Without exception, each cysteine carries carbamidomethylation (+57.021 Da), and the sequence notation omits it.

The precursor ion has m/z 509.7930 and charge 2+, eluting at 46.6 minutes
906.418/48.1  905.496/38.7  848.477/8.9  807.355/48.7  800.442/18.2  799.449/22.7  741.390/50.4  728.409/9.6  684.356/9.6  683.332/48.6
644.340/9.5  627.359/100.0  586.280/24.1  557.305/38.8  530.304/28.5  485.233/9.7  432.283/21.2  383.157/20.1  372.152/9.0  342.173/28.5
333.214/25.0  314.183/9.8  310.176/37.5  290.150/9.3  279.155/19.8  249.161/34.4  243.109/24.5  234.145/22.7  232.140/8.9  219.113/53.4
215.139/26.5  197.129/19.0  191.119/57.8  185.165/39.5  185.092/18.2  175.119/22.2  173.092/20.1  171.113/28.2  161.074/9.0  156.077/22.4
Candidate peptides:
  LGSSELVVSK: highly likely
Modified residues: none
Formula: C44H79N11O16
Theoretical neutral mass: 1017.5706 Da
Precursor error: +0.8 ppm
Explained intensity: 13%
Cleavages seen: 5 of 9
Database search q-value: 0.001
Protein match: NADP-dependent oxidoreductase domain-containing protein (THAPSDRAFT_7805, B8C7K3)
Residues: 6-15
Identified fragments:
- 171.113: b2+
- 234.145: y2+
- 333.214: y3+
- 432.283: y4+
- 848.477: y8+
- 905.496: y9+

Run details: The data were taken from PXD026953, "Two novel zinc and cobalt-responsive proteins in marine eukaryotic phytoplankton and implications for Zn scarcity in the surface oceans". The sample: organism: Thalassiosira pseudonana; strain: CCMP1335; material: whole cells; treatment: cobalt added (no zinc); time: log phase; medium: EDTA-buffered trace metal seawater medium. Digestion enzyme: trypsin. The experiment used Q Exactive as its mass spectrometer.